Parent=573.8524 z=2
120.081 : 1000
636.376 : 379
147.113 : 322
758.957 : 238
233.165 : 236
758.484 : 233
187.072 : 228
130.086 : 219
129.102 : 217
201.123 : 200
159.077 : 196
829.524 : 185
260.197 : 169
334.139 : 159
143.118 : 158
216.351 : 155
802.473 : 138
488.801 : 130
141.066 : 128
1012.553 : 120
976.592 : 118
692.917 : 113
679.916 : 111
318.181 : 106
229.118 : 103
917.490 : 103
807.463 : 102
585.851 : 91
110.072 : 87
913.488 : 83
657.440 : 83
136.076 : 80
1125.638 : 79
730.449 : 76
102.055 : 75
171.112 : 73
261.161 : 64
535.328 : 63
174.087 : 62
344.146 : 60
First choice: GLFATQLIRK (99%)
PTMs: none | Molecular formula: C53H91N15O13 | Explained intensity: 48% | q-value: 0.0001 | Species: Mus musculus | Neutral mass: 1145.690 Da | Residues the ladder does not order: G1-L2, Q6-R9
Assigned peaks:
  120.081 F immonium
  147.113 y_1
  233.165 internal-LF-CO
  758.484 y_6
  130.086 y_1-NH3
  129.102 y_1-H2O
  829.524 y_7
  143.118 a_2
  488.801 y_8++
  976.592 y_8
  318.181 b_3
  657.440 y_5
  171.112 b_2
  261.161 internal-LF

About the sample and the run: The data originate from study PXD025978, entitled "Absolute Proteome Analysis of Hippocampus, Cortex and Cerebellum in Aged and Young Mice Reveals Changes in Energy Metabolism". The analysed material came from Mus musculus. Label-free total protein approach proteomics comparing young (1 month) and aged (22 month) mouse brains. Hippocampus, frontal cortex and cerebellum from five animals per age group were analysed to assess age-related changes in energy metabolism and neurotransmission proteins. Sample details: strain: C57BL/10J; extract: SDS lysate, MED FASP LysC and trypsin digest. Proteins were digested with trypsin. MS2 spectra: HCD, acquired on Q Exactive HF.